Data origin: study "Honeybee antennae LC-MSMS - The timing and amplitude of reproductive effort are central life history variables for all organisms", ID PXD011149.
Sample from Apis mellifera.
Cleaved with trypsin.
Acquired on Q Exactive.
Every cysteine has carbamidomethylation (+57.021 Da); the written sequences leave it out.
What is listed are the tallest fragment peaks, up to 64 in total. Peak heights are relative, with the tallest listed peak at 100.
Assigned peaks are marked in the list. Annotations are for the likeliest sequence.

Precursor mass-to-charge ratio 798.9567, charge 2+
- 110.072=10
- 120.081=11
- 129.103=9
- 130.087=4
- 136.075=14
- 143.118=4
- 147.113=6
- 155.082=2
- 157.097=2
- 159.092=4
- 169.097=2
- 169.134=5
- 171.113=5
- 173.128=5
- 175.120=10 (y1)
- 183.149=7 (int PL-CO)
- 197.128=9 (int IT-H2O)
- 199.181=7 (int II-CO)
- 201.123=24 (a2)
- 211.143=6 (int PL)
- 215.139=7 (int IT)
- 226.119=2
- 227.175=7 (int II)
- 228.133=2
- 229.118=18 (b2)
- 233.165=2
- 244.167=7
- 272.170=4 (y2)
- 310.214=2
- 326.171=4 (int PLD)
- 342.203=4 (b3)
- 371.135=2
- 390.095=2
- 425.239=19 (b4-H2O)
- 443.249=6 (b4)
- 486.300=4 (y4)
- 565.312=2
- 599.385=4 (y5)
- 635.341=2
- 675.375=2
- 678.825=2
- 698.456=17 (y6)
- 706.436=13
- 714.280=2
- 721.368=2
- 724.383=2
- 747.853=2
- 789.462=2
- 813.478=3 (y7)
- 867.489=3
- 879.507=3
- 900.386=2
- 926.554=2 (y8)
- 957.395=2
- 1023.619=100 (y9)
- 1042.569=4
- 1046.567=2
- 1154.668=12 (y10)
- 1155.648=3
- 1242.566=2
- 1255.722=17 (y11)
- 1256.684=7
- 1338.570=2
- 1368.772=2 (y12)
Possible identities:
1) DIITMPLDVITLPR 0.99
Modifications: none | Chemical formula: C72H125N17O21S | Error: +2.0 ppm | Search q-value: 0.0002 | Source protein: RalBP1-associated Eps domain-containing protein 1 isoform X1 (726273, A0A7M7FYW7) | Protein positions: 99-112 | Measured neutral mass: 1595.899 Da